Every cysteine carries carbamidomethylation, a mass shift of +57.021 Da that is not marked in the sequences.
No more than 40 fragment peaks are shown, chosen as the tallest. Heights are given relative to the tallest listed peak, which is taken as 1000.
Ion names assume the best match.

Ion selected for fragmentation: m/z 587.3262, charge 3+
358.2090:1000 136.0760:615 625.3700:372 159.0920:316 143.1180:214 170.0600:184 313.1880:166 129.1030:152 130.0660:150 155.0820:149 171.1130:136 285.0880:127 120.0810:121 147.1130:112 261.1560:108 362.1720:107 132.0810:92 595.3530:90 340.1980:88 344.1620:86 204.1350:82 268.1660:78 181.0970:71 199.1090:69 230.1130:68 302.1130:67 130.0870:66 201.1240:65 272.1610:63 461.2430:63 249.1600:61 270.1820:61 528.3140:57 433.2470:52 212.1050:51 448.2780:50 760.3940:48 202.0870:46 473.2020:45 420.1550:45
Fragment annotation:
- y1, 147.1130
- y2, 204.1350
- y3, 261.1560
- y4, 358.2090
- y6, 528.3140
- y7, 625.3700
- y7 2+, 313.1880
- b2, 171.1130
- b3, 270.1820
- b7, 760.3940
- y1-H2O, 129.1030
- y1-NH3, 130.0870
- y4-H2O, 340.1980
- a2, 143.1180
- int PG, 155.0820
- int PT-H2O, 181.0970
- int PT, 199.1090
- int PGG, 212.1050
- int LPG, 268.1660
- int PTY-H2O, 344.1620
- int PTY, 362.1720
- int PTYV, 461.2430
- imm Y, 136.0760
Proposed sequence: GLVEPTYVYLPGIPGGK, probability 0.99
Mods: none
Theoretical neutral mass: 1758.9556 Da
Cleavages seen: 9 of 16
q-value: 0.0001
Source protein: Malate dehydrogenase (tca-16, U9WGI5)
Position in protein: 250-266
Taxon: Neurospora crassa
Neutral mass: 1758.957 Da

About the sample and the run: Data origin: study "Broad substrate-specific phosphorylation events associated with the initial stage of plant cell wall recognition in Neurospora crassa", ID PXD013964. Taxon: Neurospora crassa. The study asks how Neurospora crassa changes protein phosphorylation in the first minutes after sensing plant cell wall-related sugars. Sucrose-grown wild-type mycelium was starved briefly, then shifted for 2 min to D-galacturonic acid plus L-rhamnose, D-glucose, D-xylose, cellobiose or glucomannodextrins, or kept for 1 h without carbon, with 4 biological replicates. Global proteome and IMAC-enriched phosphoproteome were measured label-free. For digestion, trypsin was used. Acquisition instrument: Q Exactive.